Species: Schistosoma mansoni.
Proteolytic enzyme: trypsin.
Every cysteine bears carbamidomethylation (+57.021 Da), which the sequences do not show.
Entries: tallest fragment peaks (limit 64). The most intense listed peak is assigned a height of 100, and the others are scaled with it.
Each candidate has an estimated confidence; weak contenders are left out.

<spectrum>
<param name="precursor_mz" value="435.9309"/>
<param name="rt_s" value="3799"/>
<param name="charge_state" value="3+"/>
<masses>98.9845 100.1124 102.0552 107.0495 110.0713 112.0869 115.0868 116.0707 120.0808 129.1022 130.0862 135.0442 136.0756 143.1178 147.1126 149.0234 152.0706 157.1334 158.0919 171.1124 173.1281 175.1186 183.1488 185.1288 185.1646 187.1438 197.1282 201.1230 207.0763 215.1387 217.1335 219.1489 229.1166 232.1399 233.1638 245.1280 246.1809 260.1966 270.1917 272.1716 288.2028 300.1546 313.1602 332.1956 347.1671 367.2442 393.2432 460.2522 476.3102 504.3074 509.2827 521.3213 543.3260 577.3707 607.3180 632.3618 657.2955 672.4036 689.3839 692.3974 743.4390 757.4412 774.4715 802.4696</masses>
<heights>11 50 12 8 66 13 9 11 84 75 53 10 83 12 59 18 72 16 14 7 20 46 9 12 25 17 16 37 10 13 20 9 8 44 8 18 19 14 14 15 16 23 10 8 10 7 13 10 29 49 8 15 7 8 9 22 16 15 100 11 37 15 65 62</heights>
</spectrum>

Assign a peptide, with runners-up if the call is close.
RIPHQGLPFLK
Confidence: secure, 99%

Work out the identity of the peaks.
[(689.3839, "b6"), (120.0808, "imm F"), (129.1022, "y1-H2O"), (110.0713, "imm H"), (774.4715, "a7"), (802.4696, "b7"), (147.1126, "y1"), (130.0862, "y1-NH3"), (504.3074, "b4"), (175.1186, "b3-H2O^2"), (476.3102, "a4"), (632.3618, "b5"), (260.1966, "y2"), (270.1917, "b2"), (112.0869, "imm R-NH3"), (367.2442, "b3")]